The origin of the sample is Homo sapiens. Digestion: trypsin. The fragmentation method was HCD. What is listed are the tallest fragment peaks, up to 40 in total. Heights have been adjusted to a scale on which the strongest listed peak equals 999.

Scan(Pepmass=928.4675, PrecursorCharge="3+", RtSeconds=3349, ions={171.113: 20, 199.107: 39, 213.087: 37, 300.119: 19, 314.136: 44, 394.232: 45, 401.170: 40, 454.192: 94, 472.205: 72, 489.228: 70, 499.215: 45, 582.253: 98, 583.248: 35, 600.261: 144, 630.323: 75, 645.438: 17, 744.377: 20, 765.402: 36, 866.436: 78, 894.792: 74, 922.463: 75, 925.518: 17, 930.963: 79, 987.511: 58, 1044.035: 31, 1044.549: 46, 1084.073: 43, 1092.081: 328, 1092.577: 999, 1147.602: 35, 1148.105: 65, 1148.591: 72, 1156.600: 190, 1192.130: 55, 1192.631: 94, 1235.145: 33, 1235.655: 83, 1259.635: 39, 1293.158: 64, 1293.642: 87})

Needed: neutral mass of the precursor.
(m/z − 1.00728) × 3 = 2782.381 Da.

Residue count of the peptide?
Length: 25 residues.

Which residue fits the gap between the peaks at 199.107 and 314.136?
Peak-to-peak difference 115.029; matches aspartate (D), residue mass 115.027.

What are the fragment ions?
y19(2+) (1092.577) | y20(2+) (1156.600) | b6 (600.261) | b6-H2O (582.253) | y21(2+) iso1 (1192.631) | b5-H2O (454.192) | y22(2+) (1235.655) | y16(2+) (930.963) | y15(2+) (866.436) | precursor-H2O(3+) (922.463) | y11(2+) (630.323) | y24(3+) (894.792) | b11-NH3 (1148.591) | b5 (472.205) | y20-NH3(2+) (1148.105) | y23(2+) (1293.158) | y17(2+) (987.511) | y21(2+) (1192.130) | internal PDSAQ (499.215) | y7(2+) (394.232) | b3 (314.136) | y19-NH3(2+) (1084.073) | b4 (401.170) | y11 (1259.635) | b2 (199.107) | internal PD (213.087) | b11-H2O (1147.602) | y18(2+) (1044.035) | a2 (171.113) | y13(2+) (744.377) | internal PDS (300.119)

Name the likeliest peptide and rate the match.
1) TPDSAQPLLQ[+0.9840]LMLDVEEDRLASQGR (very strong, 99%)